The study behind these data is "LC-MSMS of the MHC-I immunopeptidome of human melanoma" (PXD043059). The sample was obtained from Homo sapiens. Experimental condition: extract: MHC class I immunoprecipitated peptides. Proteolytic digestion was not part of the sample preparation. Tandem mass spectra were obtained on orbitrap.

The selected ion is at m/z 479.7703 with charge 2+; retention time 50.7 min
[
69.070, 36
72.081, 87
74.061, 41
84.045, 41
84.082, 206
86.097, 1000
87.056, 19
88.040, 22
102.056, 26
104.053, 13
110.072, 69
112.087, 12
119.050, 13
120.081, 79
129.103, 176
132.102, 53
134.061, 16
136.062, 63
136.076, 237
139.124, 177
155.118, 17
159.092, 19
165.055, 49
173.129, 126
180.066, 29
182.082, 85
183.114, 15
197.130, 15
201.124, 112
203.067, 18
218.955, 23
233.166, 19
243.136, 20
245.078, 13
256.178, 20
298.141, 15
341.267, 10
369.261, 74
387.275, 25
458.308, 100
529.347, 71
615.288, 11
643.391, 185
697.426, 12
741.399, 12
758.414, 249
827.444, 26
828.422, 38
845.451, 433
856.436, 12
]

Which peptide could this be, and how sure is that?
- ISDNAARVL [99%]

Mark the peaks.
{"imm. V": 72.08, "imm. L/I": 86.10, "imm. N": 87.06, "imm. D": 88.04, "imm. R-NH3": 112.09, "y1": 132.10, "a2": 173.13, "b2-H2O": 183.11, "b2": 201.12, "int SD": 203.07, "int RV": 256.18, "b3-H2O": 298.14, "y3-H2O": 369.26, "y3": 387.28, "y4": 458.31, "y5": 529.35, "y6": 643.39, "y7-NH3": 741.40, "y7": 758.41, "b8": 827.44, "y8-NH3": 828.42, "y8": 845.45}

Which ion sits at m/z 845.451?
Peak m/z 845.451 -> y8: the last 8 residues (SDNAARVL), charge 1+.

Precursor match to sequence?
The calculated m/z equals 479.7694; accordingly, the error equals +1.8 ppm.